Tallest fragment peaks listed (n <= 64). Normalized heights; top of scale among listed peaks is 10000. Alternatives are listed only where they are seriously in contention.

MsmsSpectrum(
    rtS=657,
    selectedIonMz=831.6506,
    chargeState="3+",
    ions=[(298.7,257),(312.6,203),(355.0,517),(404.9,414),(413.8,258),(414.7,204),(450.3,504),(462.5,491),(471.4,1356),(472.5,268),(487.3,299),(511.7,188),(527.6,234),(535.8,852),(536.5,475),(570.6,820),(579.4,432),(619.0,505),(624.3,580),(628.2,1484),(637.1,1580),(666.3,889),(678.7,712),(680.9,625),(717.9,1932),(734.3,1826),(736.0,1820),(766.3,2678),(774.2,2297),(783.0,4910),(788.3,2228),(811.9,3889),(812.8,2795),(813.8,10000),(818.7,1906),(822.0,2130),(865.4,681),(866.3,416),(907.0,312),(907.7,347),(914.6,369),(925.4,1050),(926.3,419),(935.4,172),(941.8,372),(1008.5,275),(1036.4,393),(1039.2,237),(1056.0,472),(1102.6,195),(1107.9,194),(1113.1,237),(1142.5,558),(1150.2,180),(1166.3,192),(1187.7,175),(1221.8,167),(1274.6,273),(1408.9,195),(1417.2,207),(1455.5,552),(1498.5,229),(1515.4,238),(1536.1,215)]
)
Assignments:
m/z 450.3: y(4)
m/z 579.4: y(5)
m/z 666.3: y(6)
m/z 925.4: y(9)
m/z 527.6: y(10)²⁺
m/z 487.3: b(3)
m/z 624.3: b(4)
m/z 312.6: b(4)²⁺
m/z 413.8: b(6)²⁺
m/z 471.4: b(7)²⁺
m/z 535.8: b(8)²⁺
m/z 914.6: b(15)²⁺
m/z 1036.4: y(10)-H2O
m/z 637.1: y(18)-H3PO4³⁺
m/z 570.6: b(9)-H3PO4²⁺
m/z 628.2: b(10)-H3PO4²⁺
m/z 736.0: b(12)-H3PO4²⁺
m/z 865.4: b(15)-H3PO4²⁺
m/z 926.3: y(9) iso1
Putative peptide: (+229.16)-AEGHSDDES(+79.97)DSEGSDSESTSR
Certainty: 0.60
Also possible: (+229.16)-AEGHSDDESDS(+79.97)EGSDSESTSR, 0.25; (+229.16)-AEGHS(+79.97)DDESDSEGSDSESTSR, 0.10
The peaks do not settle the modification site.
Protein: Serine/threonine-protein kinase 26 (STK26, Q9P289)
Precursor neutral mass: 2491.930 Da

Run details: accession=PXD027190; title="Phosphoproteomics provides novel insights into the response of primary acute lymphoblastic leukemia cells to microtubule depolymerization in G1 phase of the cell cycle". Sample species: Homo sapiens. The study asks which protein expression and phosphorylation changes follow microtubule depolymerization by vincristine in G1-phase primary acute lymphoblastic leukemia cells. Elutriated G1 cells were treated with vehicle or vincristine for 12 h, with or without palbociclib pretreatment to block death induction, in biological triplicate and measured by TMT-multiplexed phosphoproteomics and total proteomics. Sample details: strain: ALL-5 primary acute lymphoblastic leukemia cells; material: cells (G1 phase, elutriated); health: acute lymphoblastic leukemia; medium: Iscove's Modified Dulbecco's Medium with supplements; extract: phosphopeptide enriched (TiO2 and Fe-NTA). The proteins had been digested by trypsin. The instrument in this experiment was Orbitrap Fusion Lumos. The fragment scans are low resolution (about ±0.5 m/z).